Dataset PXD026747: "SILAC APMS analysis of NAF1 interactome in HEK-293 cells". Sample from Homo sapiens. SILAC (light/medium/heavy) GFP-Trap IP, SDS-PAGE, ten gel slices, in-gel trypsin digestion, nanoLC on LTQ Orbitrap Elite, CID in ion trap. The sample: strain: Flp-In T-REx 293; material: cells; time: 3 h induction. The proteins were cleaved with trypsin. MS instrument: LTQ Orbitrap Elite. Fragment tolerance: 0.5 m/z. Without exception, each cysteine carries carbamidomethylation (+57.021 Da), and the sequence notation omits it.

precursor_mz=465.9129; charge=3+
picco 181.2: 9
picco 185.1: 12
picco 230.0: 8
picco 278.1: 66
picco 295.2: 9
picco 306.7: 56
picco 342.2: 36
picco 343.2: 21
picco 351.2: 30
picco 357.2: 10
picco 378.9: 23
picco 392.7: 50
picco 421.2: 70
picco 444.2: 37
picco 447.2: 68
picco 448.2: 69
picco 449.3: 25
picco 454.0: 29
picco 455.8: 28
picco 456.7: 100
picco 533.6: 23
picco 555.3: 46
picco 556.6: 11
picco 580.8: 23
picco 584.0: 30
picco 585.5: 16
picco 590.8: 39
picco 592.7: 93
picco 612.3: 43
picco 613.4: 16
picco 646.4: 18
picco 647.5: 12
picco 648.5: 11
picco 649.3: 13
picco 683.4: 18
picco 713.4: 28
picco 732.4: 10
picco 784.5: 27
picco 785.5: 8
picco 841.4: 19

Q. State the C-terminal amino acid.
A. R = arginine.

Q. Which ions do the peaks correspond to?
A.
y_1 181.2
y_2 295.2
y_3++ 230.0
y_4 555.3
y_5 612.3
y_5++ 306.7
y_6 683.4
y_6++ 342.2
b_6 713.4
b_6++ 357.2
b_7 784.5
b_7++ 392.7
b_8 841.4
b_8++ 421.2
y_5 M+1 613.4
b_7 M+1 785.5

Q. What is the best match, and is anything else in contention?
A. AFHPFIAGPYNR[Label:13C(6)]
Certainty: 99%